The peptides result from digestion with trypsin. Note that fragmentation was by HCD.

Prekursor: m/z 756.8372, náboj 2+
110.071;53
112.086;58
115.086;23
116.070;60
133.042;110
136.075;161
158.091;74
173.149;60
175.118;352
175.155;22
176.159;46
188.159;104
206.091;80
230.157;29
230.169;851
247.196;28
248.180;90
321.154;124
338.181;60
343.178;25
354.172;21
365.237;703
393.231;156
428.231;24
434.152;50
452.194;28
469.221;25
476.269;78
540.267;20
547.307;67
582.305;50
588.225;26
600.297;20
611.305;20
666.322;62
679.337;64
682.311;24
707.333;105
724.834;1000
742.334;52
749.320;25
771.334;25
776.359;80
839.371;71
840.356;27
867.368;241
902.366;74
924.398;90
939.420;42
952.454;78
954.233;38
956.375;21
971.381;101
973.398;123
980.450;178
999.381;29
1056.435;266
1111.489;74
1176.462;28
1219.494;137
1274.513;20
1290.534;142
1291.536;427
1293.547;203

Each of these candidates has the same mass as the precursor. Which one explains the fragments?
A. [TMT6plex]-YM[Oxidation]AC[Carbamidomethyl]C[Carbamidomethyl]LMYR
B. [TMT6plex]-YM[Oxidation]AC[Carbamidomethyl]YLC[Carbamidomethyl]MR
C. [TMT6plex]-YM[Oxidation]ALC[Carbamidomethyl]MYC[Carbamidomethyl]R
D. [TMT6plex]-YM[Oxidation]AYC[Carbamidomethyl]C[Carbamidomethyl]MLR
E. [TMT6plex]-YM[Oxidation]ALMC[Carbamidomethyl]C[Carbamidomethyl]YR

Candidate A.

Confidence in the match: secure
Marked peaks:
precursor-CH4SO^2	724.834
intact tag	230.169
a1	365.237
y1	175.118
y8-CH4SO	1056.435
b5-CH4SO	867.368
b6-CH4SO	980.450
immonium Y	136.075
b1	393.231
y2-NH3	321.154
y7	973.398
immonium C(cam)	133.042
b4-CH4SO	707.333
b2-CH4SO	476.269
y6	902.366
b7-CH4SO	1111.489
y1-NH3	158.091
b3-CH4SO	547.307
y2	338.181
immonium R-NH3	112.086
y5	742.334
y4	582.305
int. C[Carbamidomethyl]C[Carbamidomethyl]L	434.152
y3-NH3	452.194
b4	771.334
y3	469.221
y7-NH3	956.375
b2	540.267
b3	611.305